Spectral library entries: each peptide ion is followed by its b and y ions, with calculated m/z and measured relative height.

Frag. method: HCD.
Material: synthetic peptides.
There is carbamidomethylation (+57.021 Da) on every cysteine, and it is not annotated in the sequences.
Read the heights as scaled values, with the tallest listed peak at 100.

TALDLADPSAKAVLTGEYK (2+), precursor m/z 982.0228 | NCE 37
173.092/100 "b2"
401.203/69 "b4"
1263.694/55 "y12"
310.176/48 "y2"
710.372/33 "y6"
597.288/32 "y5"
880.477/31 "y8"
147.113/29 "y1"
809.440/22 "y7"
286.176/19 "b3"
496.240/17 "y4"
1008.572/17 "y9"
514.287/11 "b5"
632.351/11 "y12(2+)"
1079.609/10 "y10"
1166.642/9 "y11"
1378.721/9 "y13"
1449.758/9 "y14"
1154.605/6 "b12"

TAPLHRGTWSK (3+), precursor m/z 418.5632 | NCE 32
541.299/100 "y9(2+)"
492.772/60 "y8(2+)"
436.230/59 "y7(2+)"
173.092/35 "b2"
871.453/26 "y7"
234.145/22 "y2"
147.113/20 "y1"
984.537/12 "y8"
734.394/9 "y6"
576.817/7 "y10(2+)"
420.224/6 "y3"
578.293/6 "y5"
367.701/3 "y6(2+)"
520.288/1 "b5"
521.272/1 "y4"

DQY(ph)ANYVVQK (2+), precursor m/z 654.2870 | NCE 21
1064.481/100 "y8"
244.093/60 "b2"
821.452/45 "y7"
374.240/41 "y3"
487.122/35 "b3"
473.308/31 "y4"
275.171/28 "y2"
750.414/28 "y6"
636.372/20 "y5"
934.334/19 "b7"
558.160/18 "b4"
835.266/17 "b6"
147.113/15 "y1"
1033.403/13 "b8"
596.774/12 "y9(2+)"
672.203/10 "b5"
1161.461/8 "b9"

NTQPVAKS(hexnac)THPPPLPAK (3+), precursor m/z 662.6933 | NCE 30
719.445/100 "y7"
315.203/44 "y3"
360.226/40 "y7(2+)"
622.392/33 "y6"
821.962/31 "y14(2+)"
216.098/27 "b2"
344.156/19 "b3"
147.113/16 "y1"
525.340/8 "y5"
311.700/3 "y6(2+)"
218.150/2 "y2"

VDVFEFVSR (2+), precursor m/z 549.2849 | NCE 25
784.399/100 "y6"
637.330/69 "y5"
215.103/53 "b2"
883.467/43 "y7"
508.288/40 "y4"
314.171/39 "b3"
998.494/24 "y8"
442.237/15 "y7(2+)"
361.219/13 "y3"
262.151/11 "y2"
461.239/5 "b4"
590.282/5 "b5"
392.703/4 "y6(2+)"
175.119/3 "y1"
737.350/3 "b6"

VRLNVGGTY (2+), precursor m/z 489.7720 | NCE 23
182.081/100 "y1"
797.463/63 "b8"
283.129/30 "y2"
696.415/30 "b7"
582.372/29 "b5"
399.235/25 "b8(2+)"
639.394/20 "b6"
483.304/10 "b4"
340.150/7 "y3"
256.177/6 "b2"
397.172/6 "y4"
496.240/5 "y5"
320.200/3 "b6(2+)"
348.711/3 "b7(2+)"
723.367/3 "y7"
369.261/2 "b3"

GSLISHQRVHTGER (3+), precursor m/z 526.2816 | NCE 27
603.808/100 "y10(2+)"
660.350/52 "y11(2+)"
560.292/22 "y9(2+)"
716.892/17 "y12(2+)"
258.145/13 "b3"
491.762/13 "y8(2+)"
595.320/4 "b6"

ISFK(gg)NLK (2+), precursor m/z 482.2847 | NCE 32
850.478/100 "y6"
763.446/43 "y5"
616.378/23 "y4"
201.123/17 "b2"
374.240/16 "y3"
147.113/9 "y1"
704.373/9 "b5"
382.227/7 "y5(2+)"
425.743/6 "y6(2+)"
260.197/2 "y2"
590.330/2 "b4"
817.457/1 "b6"

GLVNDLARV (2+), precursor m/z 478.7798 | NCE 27
687.378/100 "y6"
786.447/47 "y7"
573.336/30 "y5"
171.113/25 "b2"
458.309/16 "y4"
345.224/15 "y3"
393.727/15 "y7(2+)"
270.181/11 "b3"
274.187/5 "y2"
344.193/2 "y6(2+)"
384.224/1 "b4"
420.240/1 "b8(2+)"
499.251/1 "b5"
839.473/1 "b8"

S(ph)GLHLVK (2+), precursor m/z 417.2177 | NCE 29
147.113/100 "y1"
496.324/59 "y4"
246.181/29 "y2"
359.265/24 "y3"
248.666/20 "y4(2+)"
475.170/14 "b4"
588.254/10 "b5"
333.719/9 "y6(2+)"
305.208/8 "y5(2+)"
609.408/7 "y5"
666.430/6 "y6"
687.323/4 "b6"
225.027/2 "b2"

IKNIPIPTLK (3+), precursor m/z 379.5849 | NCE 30
458.297/100 "y4"
260.197/28 "y2"
566.366/25 "b5"
229.652/20 "y4(2+)"
361.245/17 "y3"
147.113/16 "y1"
469.313/16 "b4"
242.186/10 "b2"
356.229/10 "b3"
283.687/7 "b5(2+)"
571.381/3 "y5"
668.434/3 "y6"
334.721/2 "y6(2+)"
679.450/1 "b6"

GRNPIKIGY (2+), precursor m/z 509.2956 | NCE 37
666.405/100 "b6"
538.310/97 "b5"
328.173/61 "b3"
390.248/46 "b7(2+)"
182.081/34 "y1"
239.103/32 "y2"
418.759/17 "b8(2+)"
214.130/16 "b2"
425.226/11 "b4"
480.282/8 "y4"
352.187/5 "y3"
779.489/4 "b7"
333.706/2 "b6(2+)"
690.419/2 "y6"
836.510/2 "b8"
213.116/1 "b4(2+)"
345.713/1 "y6(2+)"

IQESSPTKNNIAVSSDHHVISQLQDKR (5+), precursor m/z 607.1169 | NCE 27
607.318/100 "y16(3+)"
242.150/39 "b2"
825.421/37 "y14(2+)"
910.474/34 "y16(2+)"
874.956/25 "y15(2+)"
303.214/19 "y2"
583.639/17 "y15(3+)"
606.815/15 "b11(2+)"
454.253/12 "y11(3+)"
550.617/12 "y14(3+)"
550.273/10 "b10(2+)"
680.876/9 "y11(2+)"
829.774/9 "y22(3+)"
371.193/8 "b3"
546.299/6 "y4"
781.905/6 "y13(2+)"
612.346/5 "y10(2+)"
874.474/5 "y7"
543.817/4 "y9(2+)"
659.383/4 "y5"
797.423/4 "y21(3+)"
858.784/4 "y23(3+)"
152.111/3 "y2(2+)"
175.119/3 "y1"
437.741/3 "y7(2+)"
645.013/3 "y17(3+)"
738.389/3 "y12(2+)"
987.558/3 "y8"
1099.538/3 "b10"
330.195/2 "y5(2+)"
408.567/2 "y10(3+)"
418.241/2 "y3"
521.606/2 "y13(3+)"
545.257/2 "b5"
642.333/2 "b12(2+)"
721.042/2 "y19(3+)"
743.357/2 "b7"
887.795/2 "y24(3+)"
458.225/1 "b4"
682.340/1 "b19(3+)"
683.027/1 "y18(3+)"
967.016/1 "y17(2+)"
1086.627/1 "y9"

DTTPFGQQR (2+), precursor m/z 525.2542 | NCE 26
366.693/100 "y6(2+)"
732.379/98 "y6"
417.217/40 "y7(2+)"
488.258/12 "y4"
833.426/11 "y7"
635.326/10 "y5"
217.082/7 "b2"
318.130/4 "b3"
175.119/2 "y1"
303.178/2 "y2"
318.167/1 "y5(2+)"
431.236/1 "y3"